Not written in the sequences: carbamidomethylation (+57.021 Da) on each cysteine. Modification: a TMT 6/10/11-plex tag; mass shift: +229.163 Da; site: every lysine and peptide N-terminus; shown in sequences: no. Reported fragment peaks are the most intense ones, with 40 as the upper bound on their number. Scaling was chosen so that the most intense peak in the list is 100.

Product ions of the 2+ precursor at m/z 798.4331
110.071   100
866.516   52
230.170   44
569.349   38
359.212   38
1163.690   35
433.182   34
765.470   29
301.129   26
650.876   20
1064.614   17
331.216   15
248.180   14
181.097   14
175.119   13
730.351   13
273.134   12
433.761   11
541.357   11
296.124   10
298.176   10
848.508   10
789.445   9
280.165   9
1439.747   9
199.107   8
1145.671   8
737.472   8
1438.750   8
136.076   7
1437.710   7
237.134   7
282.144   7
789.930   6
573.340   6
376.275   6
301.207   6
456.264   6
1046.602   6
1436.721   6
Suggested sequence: EPLPVTPTVHYN
How sure: 99%
Monoisotopic mass: 1594.8558 Da; Bonds covered: 8 of 11; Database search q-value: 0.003; From protein: Succinate dehydrogenase flavoprotein subunit (sdhA, A0A222EU96); Position in protein: 362-373; Species: Qipengyuania flava; Neutral mass: 1594.852 Da; Peptide ends: one end was not made by the enzyme
Explained peaks:
110.071   100 (Imm-H)
866.516   52 (b(6))
230.170   44 (intact tag)
569.349   38 (b(3))
359.212   38 (b(1))
1163.690   35 (b(9))
433.182   34 (y(3))
765.470   29 (b(5))
301.129   26 (internal HY)
650.876   20 (b(10)++)
1064.614   17 (b(8))
331.216   15 (a(1))
248.180   14 (?)
181.097   14 (internal TP-H2O)
175.119   13 (?)
730.351   13 (y(6))
273.134   12 (internal HY-CO)
433.761   11 (?)
541.357   11 (a(3))
296.124   10 (y(2))
298.176   10 (internal PVT)
848.508   10 (b(6)-H2O)
789.445   9 (?)
280.165   9 (internal PVT-H2O)
1439.747   9 (?)
199.107   8 (internal TP)
1145.671   8 (b(9)-H2O)
737.472   8 (a(5))
1438.750   8 (?)
136.076   7 (Imm-Y)
1437.710   7 (?)
237.134   7 (internal VH)
282.144   7 (?)
789.930   6 (?)
573.340   6 (?)
376.275   6 (?)
301.207   6 (?)
456.264   6 (b(2))
1046.602   6 (b(8)-H2O)
1436.721   6 (?)

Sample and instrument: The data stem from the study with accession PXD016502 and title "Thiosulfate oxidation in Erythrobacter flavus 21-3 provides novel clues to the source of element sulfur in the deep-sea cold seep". Organism(s): Qipengyuania flava. The study asks how the cold-seep bacterium Erythrobacter flavus 21-3, which lacks the Sox complex, oxidises thiosulfate and makes zero-valent sulfur. TMT proteomics compared cells grown in 2216E medium with or without 40 mM thiosulfate, harvested at 18 h and 36 h, in three biological replicates. Candidate genes were then tested with knockout mutants. Experimental condition: strain: 21-3; genome: CP032228; material: cells; genotype: wild type; medium: 2216E marine broth in artificial seawater. Proteolysis was carried out with trypsin. Fragment spectra were generated by HCD and measured on Q Exactive Plus.